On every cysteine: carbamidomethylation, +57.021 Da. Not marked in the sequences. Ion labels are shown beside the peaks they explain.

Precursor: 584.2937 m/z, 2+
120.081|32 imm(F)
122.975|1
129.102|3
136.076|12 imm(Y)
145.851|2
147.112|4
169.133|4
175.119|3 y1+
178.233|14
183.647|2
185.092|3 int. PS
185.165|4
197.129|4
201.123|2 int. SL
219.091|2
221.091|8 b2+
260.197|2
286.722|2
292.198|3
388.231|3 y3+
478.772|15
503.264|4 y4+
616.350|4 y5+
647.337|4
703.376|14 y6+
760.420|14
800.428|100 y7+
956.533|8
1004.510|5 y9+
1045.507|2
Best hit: YGFPSLDNVR (99%)
Modified residues: none; Molecular formula: C53H78N14O16; Theoretical neutral mass: 1166.5720 Da; Error: +0.7 ppm; Matched intensity: 67%; Bond coverage: 8 of 9; Order taken from the database: N8-V9

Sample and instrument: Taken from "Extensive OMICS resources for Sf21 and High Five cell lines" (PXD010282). The study's record names Spodoptera frugiperda and Trichoplusia ni. Experimental condition: strain: High Five; material: cells; extract: tryptic peptides, high pH reversed-phase prefractionated; method: MaxQuant Andromeda peak list, HCD FTMS. The proteins underwent trypsin digestion. Fragment peaks have been charge-reduced to 1+ wherever their charge could be determined.